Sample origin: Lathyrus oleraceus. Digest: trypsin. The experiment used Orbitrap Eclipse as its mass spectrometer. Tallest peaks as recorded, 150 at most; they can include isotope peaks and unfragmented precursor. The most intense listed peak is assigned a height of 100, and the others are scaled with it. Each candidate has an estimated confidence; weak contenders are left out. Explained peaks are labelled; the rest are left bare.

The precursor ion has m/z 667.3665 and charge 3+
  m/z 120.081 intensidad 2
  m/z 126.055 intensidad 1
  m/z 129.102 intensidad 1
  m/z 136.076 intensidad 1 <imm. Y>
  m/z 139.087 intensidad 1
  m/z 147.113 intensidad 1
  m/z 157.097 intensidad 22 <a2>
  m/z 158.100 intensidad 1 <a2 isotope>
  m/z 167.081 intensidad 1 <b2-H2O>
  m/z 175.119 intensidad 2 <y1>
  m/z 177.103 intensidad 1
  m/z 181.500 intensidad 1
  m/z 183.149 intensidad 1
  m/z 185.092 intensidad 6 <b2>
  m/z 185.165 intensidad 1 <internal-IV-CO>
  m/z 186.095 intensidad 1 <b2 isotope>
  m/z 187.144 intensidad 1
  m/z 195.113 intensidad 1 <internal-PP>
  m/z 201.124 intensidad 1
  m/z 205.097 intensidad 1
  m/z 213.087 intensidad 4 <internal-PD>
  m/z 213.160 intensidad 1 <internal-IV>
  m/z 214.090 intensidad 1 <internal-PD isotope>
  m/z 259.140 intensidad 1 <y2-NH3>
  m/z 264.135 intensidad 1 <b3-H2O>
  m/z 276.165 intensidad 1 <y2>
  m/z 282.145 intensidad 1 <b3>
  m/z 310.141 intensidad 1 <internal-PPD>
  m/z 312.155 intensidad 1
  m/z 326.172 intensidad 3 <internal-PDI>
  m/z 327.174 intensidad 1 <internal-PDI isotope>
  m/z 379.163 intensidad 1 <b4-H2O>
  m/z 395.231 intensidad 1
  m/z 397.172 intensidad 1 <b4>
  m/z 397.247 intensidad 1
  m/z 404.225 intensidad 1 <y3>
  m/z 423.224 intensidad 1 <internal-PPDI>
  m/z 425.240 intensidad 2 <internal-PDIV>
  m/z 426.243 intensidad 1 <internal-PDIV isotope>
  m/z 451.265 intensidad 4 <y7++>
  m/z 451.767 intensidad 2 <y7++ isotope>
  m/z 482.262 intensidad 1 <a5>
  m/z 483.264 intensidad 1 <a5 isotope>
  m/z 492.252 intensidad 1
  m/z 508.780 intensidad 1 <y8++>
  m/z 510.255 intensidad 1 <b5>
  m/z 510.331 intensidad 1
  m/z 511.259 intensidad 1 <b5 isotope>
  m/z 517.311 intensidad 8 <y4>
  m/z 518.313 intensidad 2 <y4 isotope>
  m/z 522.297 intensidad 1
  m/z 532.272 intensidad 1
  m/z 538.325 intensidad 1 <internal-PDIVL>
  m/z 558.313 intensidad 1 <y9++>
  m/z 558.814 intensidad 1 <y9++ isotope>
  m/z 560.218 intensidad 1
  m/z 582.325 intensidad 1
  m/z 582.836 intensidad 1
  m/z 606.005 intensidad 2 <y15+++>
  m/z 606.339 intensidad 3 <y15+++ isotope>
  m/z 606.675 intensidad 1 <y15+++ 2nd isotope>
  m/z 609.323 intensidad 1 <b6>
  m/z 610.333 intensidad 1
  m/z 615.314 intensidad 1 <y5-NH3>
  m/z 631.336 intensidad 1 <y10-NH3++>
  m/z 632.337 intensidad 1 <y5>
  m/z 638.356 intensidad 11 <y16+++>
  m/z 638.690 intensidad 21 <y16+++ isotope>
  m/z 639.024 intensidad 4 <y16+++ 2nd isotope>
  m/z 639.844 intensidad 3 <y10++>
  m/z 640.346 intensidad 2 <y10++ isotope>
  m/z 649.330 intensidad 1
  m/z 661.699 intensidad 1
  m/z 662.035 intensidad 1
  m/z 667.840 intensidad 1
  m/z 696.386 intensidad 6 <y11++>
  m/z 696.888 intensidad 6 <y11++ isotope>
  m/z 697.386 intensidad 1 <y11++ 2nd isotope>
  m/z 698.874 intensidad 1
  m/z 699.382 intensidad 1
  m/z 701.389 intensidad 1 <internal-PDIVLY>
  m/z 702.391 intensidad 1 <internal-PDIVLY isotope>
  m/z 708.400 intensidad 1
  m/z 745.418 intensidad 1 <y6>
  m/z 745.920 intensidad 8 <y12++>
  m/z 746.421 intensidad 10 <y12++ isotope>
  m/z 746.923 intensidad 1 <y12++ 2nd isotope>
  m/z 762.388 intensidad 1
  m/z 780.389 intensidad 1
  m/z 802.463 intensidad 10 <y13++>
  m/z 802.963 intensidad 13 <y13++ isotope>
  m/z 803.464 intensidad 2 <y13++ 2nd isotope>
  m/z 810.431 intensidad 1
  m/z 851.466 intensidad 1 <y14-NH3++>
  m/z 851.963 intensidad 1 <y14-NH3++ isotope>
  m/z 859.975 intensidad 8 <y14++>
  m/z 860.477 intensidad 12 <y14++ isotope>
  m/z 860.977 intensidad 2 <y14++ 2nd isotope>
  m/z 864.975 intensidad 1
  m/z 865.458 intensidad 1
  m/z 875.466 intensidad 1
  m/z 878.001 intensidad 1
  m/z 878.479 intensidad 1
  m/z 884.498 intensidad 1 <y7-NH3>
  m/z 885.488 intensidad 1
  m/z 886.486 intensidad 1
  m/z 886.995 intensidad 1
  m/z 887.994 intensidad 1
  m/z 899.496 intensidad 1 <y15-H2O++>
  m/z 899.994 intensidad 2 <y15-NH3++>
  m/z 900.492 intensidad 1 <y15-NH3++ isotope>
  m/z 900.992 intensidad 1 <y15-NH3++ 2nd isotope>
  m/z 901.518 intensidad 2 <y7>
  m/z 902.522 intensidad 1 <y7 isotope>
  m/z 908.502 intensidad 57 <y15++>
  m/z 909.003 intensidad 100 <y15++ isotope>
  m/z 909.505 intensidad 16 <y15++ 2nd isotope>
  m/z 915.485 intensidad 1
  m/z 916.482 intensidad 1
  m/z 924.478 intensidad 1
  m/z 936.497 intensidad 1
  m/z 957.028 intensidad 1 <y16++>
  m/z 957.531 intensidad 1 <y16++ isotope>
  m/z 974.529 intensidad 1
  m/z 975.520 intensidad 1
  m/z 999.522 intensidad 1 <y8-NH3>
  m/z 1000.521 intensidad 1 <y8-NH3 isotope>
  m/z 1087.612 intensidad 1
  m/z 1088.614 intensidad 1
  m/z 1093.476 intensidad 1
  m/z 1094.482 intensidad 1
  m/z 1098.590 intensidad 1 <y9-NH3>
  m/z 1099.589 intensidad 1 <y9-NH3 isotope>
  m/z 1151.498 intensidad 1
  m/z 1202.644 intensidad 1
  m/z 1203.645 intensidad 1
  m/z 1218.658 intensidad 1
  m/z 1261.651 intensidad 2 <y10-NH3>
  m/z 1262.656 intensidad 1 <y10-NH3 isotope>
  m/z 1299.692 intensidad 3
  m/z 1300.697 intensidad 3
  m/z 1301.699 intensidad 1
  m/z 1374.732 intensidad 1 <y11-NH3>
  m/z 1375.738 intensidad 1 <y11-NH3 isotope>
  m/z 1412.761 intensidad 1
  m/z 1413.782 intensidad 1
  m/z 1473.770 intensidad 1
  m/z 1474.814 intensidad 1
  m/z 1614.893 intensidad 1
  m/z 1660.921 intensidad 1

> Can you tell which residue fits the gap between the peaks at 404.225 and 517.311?
The spacing comes out at 113.086. That corresponds to leucine or isoleucine (L/I), residue mass 113.084.

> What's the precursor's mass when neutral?
It is 1999.078 Da, since (m/z − 1.00728) × 3 gives that value.

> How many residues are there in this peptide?
The peptide is 17 residues long.

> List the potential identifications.
SPPDIVLYVDRLDLQTR
Chance of being right: 99%